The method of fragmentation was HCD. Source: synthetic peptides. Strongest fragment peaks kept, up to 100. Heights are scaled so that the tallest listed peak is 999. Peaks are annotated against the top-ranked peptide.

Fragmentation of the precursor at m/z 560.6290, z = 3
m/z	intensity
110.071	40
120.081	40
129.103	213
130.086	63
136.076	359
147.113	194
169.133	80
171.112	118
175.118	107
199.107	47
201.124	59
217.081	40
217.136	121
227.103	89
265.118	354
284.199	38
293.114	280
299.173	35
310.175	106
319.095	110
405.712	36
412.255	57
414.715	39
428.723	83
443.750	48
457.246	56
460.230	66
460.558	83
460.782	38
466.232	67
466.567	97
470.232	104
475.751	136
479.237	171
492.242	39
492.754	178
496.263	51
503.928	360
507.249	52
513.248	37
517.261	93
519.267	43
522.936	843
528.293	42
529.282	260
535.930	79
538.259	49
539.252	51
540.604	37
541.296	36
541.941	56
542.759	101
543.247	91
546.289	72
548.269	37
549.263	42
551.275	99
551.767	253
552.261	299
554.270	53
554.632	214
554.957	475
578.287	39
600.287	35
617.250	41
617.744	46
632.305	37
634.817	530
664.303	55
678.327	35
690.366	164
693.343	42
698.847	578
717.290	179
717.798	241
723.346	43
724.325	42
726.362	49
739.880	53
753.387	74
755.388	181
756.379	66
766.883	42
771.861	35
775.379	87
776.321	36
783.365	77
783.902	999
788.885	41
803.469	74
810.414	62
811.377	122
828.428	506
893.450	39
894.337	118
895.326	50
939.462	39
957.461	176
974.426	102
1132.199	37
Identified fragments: 175.12 [y1 +R], 428.72 [y7 2+], 492.75 [y8 2+ +Q], 634.82 [y10 2+ +FH], 698.85 [y11 2+ +Q], 466.23 [y11 3+], 755.39 [y12 2+ +L], 503.93 [y12 3+], 783.90 [y13 2+ +G], 522.94 [y13 3+], 171.11 [b2 +IG], 284.20 [b3 +L], 412.26 [b4 +Q], 541.30 [b9 2+], 753.39 [b13 2+], 775.38 [y13-NH3 2+], 554.63 [prec-H2O 3+], 554.96 [prec-NH3 3+], 299.17 [GLQ internal], 496.26 [RTHT internal], 110.07 [imm H], 120.08 [imm F], 466.57 [y11 3+ iso1]
Call: IGLQFHQRTHTGER
Match probability: 0.99
Other contenders: none
Modifications: none | Precursor error: -0.0 ppm | Share of listed intensity explained: 41% | Measured neutral mass: 1678.865 Da | Residues whose order the peaks leave open: F5-H6, R8-T9, H10-E13